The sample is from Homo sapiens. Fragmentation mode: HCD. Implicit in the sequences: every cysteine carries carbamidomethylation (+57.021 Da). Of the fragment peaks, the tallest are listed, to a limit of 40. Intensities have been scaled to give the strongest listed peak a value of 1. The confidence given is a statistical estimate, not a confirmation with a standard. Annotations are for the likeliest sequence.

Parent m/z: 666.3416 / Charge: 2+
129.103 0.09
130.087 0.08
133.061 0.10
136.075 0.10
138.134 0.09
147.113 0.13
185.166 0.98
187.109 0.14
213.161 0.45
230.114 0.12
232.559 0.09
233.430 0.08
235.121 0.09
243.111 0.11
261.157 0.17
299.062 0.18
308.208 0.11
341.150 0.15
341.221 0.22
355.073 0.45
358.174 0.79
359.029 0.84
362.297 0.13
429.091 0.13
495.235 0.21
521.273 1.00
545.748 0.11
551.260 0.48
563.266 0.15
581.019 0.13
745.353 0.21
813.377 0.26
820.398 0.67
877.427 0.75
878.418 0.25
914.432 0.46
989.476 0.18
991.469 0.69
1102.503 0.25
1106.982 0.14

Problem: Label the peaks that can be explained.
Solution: y1 +N (133.061), y4 +PGA (358.174), y5 +H (495.235), y8 +PEV (820.398), y9 +G (877.427), y10 +N (991.469), b2 +LV (213.161), b3 +Q (341.221), y3-H2O (243.111), y4-NH3 (341.150), y11-NH3 (1102.503), y11-H2O++ (551.260), a2 (185.166), HP internal (235.121)

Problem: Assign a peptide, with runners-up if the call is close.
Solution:
1. LVQNGPEVHPGAN (confidence 0.99)

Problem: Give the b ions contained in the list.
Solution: b2 and b3.